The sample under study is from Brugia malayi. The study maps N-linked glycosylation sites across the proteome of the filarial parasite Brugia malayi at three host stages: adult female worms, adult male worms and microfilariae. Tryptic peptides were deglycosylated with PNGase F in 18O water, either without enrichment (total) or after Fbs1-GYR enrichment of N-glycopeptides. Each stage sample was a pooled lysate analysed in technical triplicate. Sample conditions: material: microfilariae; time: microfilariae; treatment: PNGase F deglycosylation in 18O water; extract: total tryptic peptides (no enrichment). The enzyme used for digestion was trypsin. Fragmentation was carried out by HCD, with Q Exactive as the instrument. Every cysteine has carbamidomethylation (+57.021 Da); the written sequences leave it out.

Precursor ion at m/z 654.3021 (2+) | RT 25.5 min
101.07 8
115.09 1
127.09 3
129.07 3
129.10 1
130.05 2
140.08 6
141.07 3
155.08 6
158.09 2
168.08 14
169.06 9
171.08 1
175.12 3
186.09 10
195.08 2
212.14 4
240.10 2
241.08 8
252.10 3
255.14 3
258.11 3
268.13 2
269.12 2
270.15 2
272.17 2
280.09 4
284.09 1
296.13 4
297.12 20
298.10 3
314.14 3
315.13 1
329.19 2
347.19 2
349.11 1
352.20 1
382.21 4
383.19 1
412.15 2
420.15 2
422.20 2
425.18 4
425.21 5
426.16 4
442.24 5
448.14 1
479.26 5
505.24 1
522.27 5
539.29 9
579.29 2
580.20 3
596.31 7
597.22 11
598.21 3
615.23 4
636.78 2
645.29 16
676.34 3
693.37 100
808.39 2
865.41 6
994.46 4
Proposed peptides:
1) QGQEGDPGPP[Oxidation]GPR, probability 90%
Mods: oxidation on P10; Elemental formula: C53H82N18O21; Mass error: -0.4 ppm; Intensity explained: 81%; Order not shown by the fragments: Q1-G2
Marked peaks: 101.07: a1, 127.09: int PG-CO, 155.08: int PG, 158.09: a2, 168.08: b2-H2O, 169.06: b2-NH3, 171.08: int P[Oxidation]G, 175.12: y1, 186.09: b2, 240.10: int QE-H2O, 255.14: y2-NH3, 258.11: int QE, 268.13: int GPP[Oxidation], 272.17: y2, 296.13: b3-H2O, 297.12: b3-NH3, 314.14: b3, 315.13: int GQE, 329.19: y3, 347.19: y7^2, 422.20: int PGPP[Oxidation]G, 425.18: b4-H2O, 425.21: y4-NH3, 426.16: b4-NH3, 442.24: y4, 522.27: y5-NH3, 539.29: y5, 579.29: y6-NH3, 596.31: y6, 597.22: b6-H2O, 598.21: b6-NH3, 615.23: b6, 645.29: prec-H2O^2, 676.34: y7-NH3, 693.37: y7, 808.39: y8, 865.41: y9, 994.46: y10